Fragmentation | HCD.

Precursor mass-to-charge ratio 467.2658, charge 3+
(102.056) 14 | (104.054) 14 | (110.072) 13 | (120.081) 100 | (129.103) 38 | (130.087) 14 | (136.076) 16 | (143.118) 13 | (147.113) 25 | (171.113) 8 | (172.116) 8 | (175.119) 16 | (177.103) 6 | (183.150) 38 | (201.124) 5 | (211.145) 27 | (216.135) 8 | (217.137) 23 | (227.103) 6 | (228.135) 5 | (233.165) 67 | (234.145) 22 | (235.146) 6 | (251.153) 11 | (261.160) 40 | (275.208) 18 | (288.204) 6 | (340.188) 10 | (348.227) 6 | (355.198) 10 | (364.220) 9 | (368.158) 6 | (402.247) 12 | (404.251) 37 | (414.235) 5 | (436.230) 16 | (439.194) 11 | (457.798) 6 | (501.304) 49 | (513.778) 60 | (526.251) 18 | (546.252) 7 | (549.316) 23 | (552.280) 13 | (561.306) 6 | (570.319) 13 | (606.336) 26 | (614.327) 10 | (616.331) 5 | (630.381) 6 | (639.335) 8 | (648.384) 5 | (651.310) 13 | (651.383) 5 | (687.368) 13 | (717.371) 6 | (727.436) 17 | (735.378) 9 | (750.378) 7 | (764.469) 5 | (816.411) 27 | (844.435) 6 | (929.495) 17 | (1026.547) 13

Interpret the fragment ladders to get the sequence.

Precursor at m/z 467.2658 and 3+, hence neutral mass 1398.776 Da.

The y-ion series, read from the C-terminus, with a start of 19.018 (water plus a proton):
y1 147.113: +128.095 = K
y2 275.208: +128.095 = K
y3 404.251: +129.043 = E
y4 501.304: +97.053 = P
y5 616.331: +115.027 = D
y6 687.368: +71.037 = A
y7 816.411: +129.043 = E
y8 929.495: +113.084 = L/I
y9 1026.547: +97.052 = P
MH+ exceeds the last y ion by 373.24, corresponding to a stretch of undetermined residues

Together the steps give [373.24]PLEADPEKK, with each open stretch written as its mass. Read L as L or I.

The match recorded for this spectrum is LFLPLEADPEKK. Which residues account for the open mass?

373.24 Da is LFL, whose residues add up to 373.237.
The whole peptide comes to 1398.776 Da, against 1398.776 measured.

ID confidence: 99%
Identified fragments:
102.056: Imm-E
120.081: Imm-F
129.103: y1-H2O
130.087: y1-NH3
147.113: y1
183.150: int(LP-CO)
211.145: int(LP)
227.103: int(PE)
233.165: a2
251.153: y4++
261.160: b2
275.208: y2
340.188: int(PLE)
355.198: int(PEK)
404.251: y3
501.304: y4
513.778: y9++
526.251: int(PLEAD)
570.319: y10++
616.331: y5
687.368: y6
816.411: y7
929.495: y8
1026.547: y9